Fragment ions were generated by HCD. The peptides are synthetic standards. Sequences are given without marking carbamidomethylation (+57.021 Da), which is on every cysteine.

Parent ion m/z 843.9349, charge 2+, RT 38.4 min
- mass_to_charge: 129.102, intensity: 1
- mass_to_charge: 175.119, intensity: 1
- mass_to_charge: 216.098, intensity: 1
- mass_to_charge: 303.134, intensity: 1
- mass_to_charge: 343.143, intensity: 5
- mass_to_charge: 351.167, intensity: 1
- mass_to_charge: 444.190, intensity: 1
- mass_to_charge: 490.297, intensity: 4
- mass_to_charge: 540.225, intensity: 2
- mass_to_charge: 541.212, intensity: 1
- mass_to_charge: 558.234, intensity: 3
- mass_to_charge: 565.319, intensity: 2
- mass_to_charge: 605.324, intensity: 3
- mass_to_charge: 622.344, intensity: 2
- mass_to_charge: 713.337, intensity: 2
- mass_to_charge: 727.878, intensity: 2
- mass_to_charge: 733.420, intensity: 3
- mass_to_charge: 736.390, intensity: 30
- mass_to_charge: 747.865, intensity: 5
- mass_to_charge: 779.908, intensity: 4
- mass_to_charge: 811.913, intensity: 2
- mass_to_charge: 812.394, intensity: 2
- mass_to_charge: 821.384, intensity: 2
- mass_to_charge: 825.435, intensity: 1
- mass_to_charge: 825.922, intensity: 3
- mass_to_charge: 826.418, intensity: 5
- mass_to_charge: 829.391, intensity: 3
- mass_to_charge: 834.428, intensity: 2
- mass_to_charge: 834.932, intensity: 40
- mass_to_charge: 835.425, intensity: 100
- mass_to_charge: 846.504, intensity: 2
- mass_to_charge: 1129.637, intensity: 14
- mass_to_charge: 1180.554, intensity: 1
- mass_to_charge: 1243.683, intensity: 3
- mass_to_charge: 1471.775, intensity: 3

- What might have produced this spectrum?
  QSPMNPWLKDTLTR
Certainty: almost certain
Alternatives: none found

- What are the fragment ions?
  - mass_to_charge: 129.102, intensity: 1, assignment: ?
- mass_to_charge: 175.119, intensity: 1, assignment: y1
- mass_to_charge: 216.098, intensity: 1, assignment: b2
- mass_to_charge: 303.134, intensity: 1, assignment: ?
- mass_to_charge: 343.143, intensity: 5, assignment: internal PMN
- mass_to_charge: 351.167, intensity: 1, assignment: ?
- mass_to_charge: 444.190, intensity: 1, assignment: b4
- mass_to_charge: 490.297, intensity: 4, assignment: y4
- mass_to_charge: 540.225, intensity: 2, assignment: b5-H2O
- mass_to_charge: 541.212, intensity: 1, assignment: b5-NH3
- mass_to_charge: 558.234, intensity: 3, assignment: b5
- mass_to_charge: 565.319, intensity: 2, assignment: y9(2+)
- mass_to_charge: 605.324, intensity: 3, assignment: y5
- mass_to_charge: 622.344, intensity: 2, assignment: y10(2+)
- mass_to_charge: 713.337, intensity: 2, assignment: ?
- mass_to_charge: 727.878, intensity: 2, assignment: y12-NH3(2+)
- mass_to_charge: 733.420, intensity: 3, assignment: y6
- mass_to_charge: 736.390, intensity: 30, assignment: y12(2+)
- mass_to_charge: 747.865, intensity: 5, assignment: ?
- mass_to_charge: 779.908, intensity: 4, assignment: y13(2+)
- mass_to_charge: 811.913, intensity: 2, assignment: ?
- mass_to_charge: 812.394, intensity: 2, assignment: ?
- mass_to_charge: 821.384, intensity: 2, assignment: ?
- mass_to_charge: 825.435, intensity: 1, assignment: ?
- mass_to_charge: 825.922, intensity: 3, assignment: ?
- mass_to_charge: 826.418, intensity: 5, assignment: ?
- mass_to_charge: 829.391, intensity: 3, assignment: ?
- mass_to_charge: 834.428, intensity: 2, assignment: ?
- mass_to_charge: 834.932, intensity: 40, assignment: p-H2O(2+)
- mass_to_charge: 835.425, intensity: 100, assignment: p-NH3(2+)
- mass_to_charge: 846.504, intensity: 2, assignment: y7
- mass_to_charge: 1129.637, intensity: 14, assignment: y9
- mass_to_charge: 1180.554, intensity: 1, assignment: b10-NH3
- mass_to_charge: 1243.683, intensity: 3, assignment: y10
- mass_to_charge: 1471.775, intensity: 3, assignment: y12

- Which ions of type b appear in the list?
  b2, b4 and b5.

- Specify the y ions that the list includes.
  y1, y4, y5, y6, y7, y9, y10, y12 and y13.

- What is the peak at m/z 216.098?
  m/z 216.098 is identified as b2, representing the first 2 residues (QS), charge 1+.